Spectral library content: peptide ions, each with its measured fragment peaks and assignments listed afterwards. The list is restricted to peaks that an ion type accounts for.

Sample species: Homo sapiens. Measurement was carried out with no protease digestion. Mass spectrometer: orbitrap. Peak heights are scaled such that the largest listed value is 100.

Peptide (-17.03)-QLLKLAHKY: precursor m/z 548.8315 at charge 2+
84.045	8	a1
84.082	57	imm. K-NH3
86.097	100	imm. L/I
101.108	2	imm. K
110.072	26	imm. H
136.076	33	imm. Y
182.082	21	y1
197.129	10	a2
209.104	14	internal AH
242.187	15	internal LK
266.162	26	internal HK
293.151	6	y2-NH3
310.177	39	y2
313.224	2	internal KLA
322.189	15	internal LAH
337.199	16	internal AHK
447.234	14	y3
450.283	35	internal KLAH
518.273	12	y4
561.378	13	b5-H2O
579.386	22	b5
631.355	21	y5
650.421	12	b6
787.487	47	b7
915.583	41	b8
1096.656	39	parent
Conf.: 0.99

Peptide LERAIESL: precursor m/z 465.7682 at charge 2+
84.045	9	imm. E-H2O
86.097	100	imm. L/I
102.056	7	imm. E
112.087	3	imm. R-NH3
132.102	45	y1
201.124	9	y2-H2O
215.140	4	a2
219.134	34	y2
243.134	2	b2
399.234	5	b3
555.362	8	a5
583.359	14	b5
684.405	12	a6
688.397	2	y6
712.399	40	b6
771.433	7	a7
781.425	10	b7-H2O
799.429	16	b7
817.439	4	y7
Conf.: 0.99

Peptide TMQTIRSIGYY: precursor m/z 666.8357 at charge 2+
101.069	29	imm. Q
104.053	7	imm. M
136.076	100	imm. Y
173.128	4	internal SI-CO
182.082	51	y1
193.097	25	internal GY-CO
201.124	2	internal SI
205.101	59	a2
212.103	4	internal QT-H2O
215.139	6	internal TI
221.092	10	internal GY
230.114	2	internal QT
233.096	14	b2
260.106	2	internal MQ
345.144	12	y2
361.153	4	b3
444.189	2	b4-H2O
731.385	7	b6
741.357	2	y6-NH3
758.384	16	y6
790.429	2	a7
818.419	8	b7
871.465	19	y7
931.506	13	b8
960.533	2	a9
972.519	59	y8
988.524	36	b9
1082.563	13	y9-H2O
1083.550	17	y9-NH3
1100.573	57	y9
1123.592	11	a10
1151.585	12	b10
Conf.: 0.99

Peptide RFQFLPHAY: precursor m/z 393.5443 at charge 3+
86.097	94	imm. L/I
101.072	6	imm. Q
110.072	15	imm. H
112.088	3	imm. R-NH3
120.081	84	imm. F
136.076	6	imm. Y
181.109	3	internal HA-CO
182.082	2	y1
207.125	10	internal PH-CO
209.104	15	internal HA
216.622	4	b3 2+
235.119	100	internal PH
276.182	5	a2
287.151	2	b2-NH3
304.178	19	b2
306.156	12	internal PHA
390.177	17	y3
404.242	12	a3
415.211	2	b3-NH3
432.236	65	b3
469.220	4	y4-H2O
487.231	33	y4
551.310	69	a4
562.278	11	b4-NH3
579.305	67	b4
692.391	1	b5
1178.609	18	parent
Conf.: 0.99

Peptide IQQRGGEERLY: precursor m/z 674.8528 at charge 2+
136.076	24	imm. Y
182.082	5	y1
242.150	2	b2
451.266	2	y3
580.309	6	y4
666.341	2	parent-NH3 2+
769.396	6	b7
823.393	4	y7
898.436	2	b8
1054.536	4	b9
1090.527	5	y9-NH3
1348.698	100	parent
Conf.: 0.99